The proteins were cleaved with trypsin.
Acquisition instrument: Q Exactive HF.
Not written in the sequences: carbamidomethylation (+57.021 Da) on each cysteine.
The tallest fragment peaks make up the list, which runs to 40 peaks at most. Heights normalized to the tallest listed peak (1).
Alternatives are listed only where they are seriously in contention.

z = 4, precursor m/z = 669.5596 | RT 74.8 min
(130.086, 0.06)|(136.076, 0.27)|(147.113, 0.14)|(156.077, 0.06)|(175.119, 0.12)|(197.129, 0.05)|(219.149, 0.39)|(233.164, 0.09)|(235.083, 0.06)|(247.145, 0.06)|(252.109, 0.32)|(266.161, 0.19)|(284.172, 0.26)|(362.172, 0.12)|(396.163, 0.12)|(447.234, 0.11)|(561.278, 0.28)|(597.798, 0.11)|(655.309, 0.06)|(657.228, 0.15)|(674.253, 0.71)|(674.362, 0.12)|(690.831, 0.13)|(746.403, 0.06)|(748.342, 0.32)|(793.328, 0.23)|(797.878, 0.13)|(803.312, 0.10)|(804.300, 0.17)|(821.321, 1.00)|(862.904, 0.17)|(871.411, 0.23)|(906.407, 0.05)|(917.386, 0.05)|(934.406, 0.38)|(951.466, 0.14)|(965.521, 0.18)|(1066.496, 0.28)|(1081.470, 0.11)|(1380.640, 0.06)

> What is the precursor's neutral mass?
2674.209 Da, from (m/z − 1.00728) × 4.

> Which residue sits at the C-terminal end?
Lysine, i.e. K.

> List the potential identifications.
NHGSYDFIFVDADKDNYINYHK (prob. 0.99)

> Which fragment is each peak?
130.09	y1-NH3
136.08	imm. Y
147.11	y1
219.15	internal FV-CO
235.08	b2-NH3
247.15	internal FV
252.11	b2
266.16	y2-H2O
284.17	y2
362.17	internal FVD
396.16	b4
447.23	y3
561.28	y4
597.80	y9²⁺
655.31	y10²⁺
657.23	b6-NH3
674.25	b6
674.36	y5
690.83	y11²⁺
748.34	y12²⁺
793.33	a7
797.88	y13²⁺
803.31	b7-H2O
804.30	b7-NH3
821.32	b7
862.90	y14-NH3²⁺
871.41	y14²⁺
906.41	a8
917.39	b8-NH3
934.41	b8
951.47	y7
1066.50	y8
1081.47	b9

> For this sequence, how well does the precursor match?
The m/z should be 669.5595 in theory, so the error is +0.2 ppm.

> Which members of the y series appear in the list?
y1, y2, y3, y4, y5, y7, y8, y9, y10, y11, y12, y13 and y14.